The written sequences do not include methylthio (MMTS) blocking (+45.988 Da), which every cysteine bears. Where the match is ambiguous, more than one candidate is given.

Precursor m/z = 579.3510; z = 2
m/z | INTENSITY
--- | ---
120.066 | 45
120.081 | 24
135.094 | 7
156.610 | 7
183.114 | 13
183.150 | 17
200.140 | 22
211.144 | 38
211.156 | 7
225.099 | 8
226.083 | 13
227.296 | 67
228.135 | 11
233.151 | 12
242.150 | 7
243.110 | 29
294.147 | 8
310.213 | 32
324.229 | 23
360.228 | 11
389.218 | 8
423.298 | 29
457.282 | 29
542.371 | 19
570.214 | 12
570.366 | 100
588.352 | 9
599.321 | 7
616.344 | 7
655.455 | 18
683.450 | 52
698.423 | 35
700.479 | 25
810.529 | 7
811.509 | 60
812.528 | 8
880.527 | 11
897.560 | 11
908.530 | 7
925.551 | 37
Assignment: IPLVFLQNIT (0.99)
Modified residues: none; Elemental formula: C56H92N12O14; Calculated monoisotopic mass: 1156.6856 Da; Mass error: +1.6 ppm; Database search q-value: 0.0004; Precursor neutral mass: 1156.687 Da; Order not fixed by the main ion series: I1-P2
Annotation:
- 570.366: b5
- 811.509: b7
- 683.450: b6
- 120.066: y1
- 211.144: b2
- 925.551: b8
- 698.423: internal PLVFLQ
- 310.213: internal PLV
- 457.282: internal PLVF
- 423.298: b4
- 243.110: internal QN
- 120.081: F immonium
- 324.229: b3
- 200.140: internal NI-CO
- 542.371: a5
- 655.455: a6
- 183.150: a2
- 233.151: y2
- 228.135: internal NI
- 897.560: a8
- 360.228: internal LVF
- 389.218: internal FLQ
- 908.530: b8-NH3
- 242.150: internal LQ

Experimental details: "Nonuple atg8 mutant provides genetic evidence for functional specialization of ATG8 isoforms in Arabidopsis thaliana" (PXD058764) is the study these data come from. Species: Arabidopsis thaliana. Sample conditions: strain: Col-0; material: seedlings, 7-day-old; extract: streptavidin pull-down of biotinylated proteins, on-bead trypsin digest. Proteins were subjected to digestion with trypsin. Run on Orbitrap Exploris 480, fragmented with HCD.